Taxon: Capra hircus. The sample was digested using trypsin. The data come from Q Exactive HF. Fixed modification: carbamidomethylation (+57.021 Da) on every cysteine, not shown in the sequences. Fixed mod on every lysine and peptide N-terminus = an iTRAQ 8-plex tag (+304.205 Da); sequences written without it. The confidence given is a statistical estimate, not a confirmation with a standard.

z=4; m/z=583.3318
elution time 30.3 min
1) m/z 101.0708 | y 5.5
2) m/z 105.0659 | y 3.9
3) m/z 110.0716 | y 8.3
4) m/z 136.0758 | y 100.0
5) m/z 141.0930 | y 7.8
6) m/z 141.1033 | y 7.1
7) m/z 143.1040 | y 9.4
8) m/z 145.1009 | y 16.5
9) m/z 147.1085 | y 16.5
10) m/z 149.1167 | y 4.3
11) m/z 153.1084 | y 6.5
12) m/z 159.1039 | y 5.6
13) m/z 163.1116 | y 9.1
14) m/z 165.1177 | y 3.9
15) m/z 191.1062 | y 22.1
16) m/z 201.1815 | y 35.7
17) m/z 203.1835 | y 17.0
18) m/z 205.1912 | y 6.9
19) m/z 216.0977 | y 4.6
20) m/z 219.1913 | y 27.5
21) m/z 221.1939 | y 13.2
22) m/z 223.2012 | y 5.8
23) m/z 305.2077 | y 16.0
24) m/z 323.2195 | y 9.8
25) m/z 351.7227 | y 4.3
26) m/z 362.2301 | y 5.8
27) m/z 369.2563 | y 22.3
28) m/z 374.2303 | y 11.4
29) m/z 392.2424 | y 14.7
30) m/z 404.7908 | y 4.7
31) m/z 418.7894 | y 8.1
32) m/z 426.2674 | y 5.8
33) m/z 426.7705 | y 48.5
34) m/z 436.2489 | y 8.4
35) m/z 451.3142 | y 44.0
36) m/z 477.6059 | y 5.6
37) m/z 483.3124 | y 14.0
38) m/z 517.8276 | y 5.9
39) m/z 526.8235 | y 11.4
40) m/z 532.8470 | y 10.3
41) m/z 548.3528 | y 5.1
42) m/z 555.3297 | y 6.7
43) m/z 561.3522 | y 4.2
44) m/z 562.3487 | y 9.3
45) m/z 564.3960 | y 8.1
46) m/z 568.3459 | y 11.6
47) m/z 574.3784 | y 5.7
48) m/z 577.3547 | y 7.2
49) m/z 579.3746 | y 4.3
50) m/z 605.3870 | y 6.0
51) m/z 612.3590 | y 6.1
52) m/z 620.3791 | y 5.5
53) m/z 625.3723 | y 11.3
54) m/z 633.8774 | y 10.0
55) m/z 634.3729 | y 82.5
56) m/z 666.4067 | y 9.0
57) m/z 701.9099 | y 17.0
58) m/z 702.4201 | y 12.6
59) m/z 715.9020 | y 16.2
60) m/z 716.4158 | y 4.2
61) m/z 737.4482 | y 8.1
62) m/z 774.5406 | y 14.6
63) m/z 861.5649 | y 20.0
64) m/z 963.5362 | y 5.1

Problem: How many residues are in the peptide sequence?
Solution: Residues: 12.

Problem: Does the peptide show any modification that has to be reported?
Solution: No, nothing to report.

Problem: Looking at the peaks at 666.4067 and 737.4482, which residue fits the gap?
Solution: That is a gap of 71.0415, so it matches alanine (A) (residue mass 71.0371).

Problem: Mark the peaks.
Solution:
- y1 +K, 451.31
- y2 +Q, 579.37
- y3 +S, 666.41
- y4 +A, 737.45
- b1^2 +K, 369.26
- b2^2 +D, 426.77
- b3^2 +I, 483.31
- b4^2 +S, 526.82
- b5^2 +T, 577.35
- b6^2 +N, 634.37
- b7^2 +Y, 715.90
- y2-NH3, 562.35
- b4-H2O^2, 517.83
- b5-H2O^2, 568.35
- b6-H2O^2, 625.37
- TN internal, 216.10
- Q immonium, 101.07
- Y immonium, 136.08

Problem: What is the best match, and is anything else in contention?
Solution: KDISTNYYASQK
Assignment confidence: very high, 99%

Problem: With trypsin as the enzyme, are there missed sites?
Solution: The missed-cleavage count is 1, with no cut after K1.

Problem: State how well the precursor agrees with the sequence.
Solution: A theoretical m/z of 583.3334 puts the error at -2.8 ppm.

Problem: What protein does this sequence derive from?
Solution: Endoplasmin (HSP90B1, A0A452E1J7), residues 671 to 682.